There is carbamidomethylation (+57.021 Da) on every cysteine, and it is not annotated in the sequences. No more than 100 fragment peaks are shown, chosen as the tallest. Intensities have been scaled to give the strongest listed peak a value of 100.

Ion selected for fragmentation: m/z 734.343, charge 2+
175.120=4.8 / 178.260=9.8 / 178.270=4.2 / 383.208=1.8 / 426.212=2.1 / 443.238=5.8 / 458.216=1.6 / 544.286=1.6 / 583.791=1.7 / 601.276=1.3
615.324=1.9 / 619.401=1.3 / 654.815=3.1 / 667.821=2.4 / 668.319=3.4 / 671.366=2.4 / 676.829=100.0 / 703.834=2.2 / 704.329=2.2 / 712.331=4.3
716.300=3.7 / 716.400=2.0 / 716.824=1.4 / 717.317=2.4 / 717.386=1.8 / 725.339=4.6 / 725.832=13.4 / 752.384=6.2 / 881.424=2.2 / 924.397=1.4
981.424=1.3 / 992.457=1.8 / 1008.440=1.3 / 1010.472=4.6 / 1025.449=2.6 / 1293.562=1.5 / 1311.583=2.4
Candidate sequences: {"DWREEHATPGGGR": 0.99}
Modified residues: none; Chemical formula: C61H90N22O21; Share of listed intensity explained: 79%; Bonds covered: 9 of 12; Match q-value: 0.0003; Organism: Rhizobium etli; Neutral mass: 1466.671 Da
Identified fragments:
ion	m/z
y1	175.12
y5	443.24
y6	544.29
y7	615.32
y8	752.38
y9	881.42
y10	1010.47
y11++	583.79
y12++	676.83
b3	458.22
b5	716.30
b7	924.40
b8	1025.45
b12	1293.56
y5-NH3	426.21
y10-H2O	992.46
y12-H2O++	667.82
y12-NH3++	668.32
parent-H2O++	725.34
parent-NH3++	725.83
int WREE	601.28

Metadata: Sampled organism(s): Rhizobium etli CFN 42. Sample conditions: strain: CFN42; material: bacteroids from root nodules; setting: symbiosis with Phaseolus vulgaris; time: 18 days post-inoculation. The proteins had been digested by trypsin. The measurements used LTQ as the mass spectrometer and HCD for fragmentation.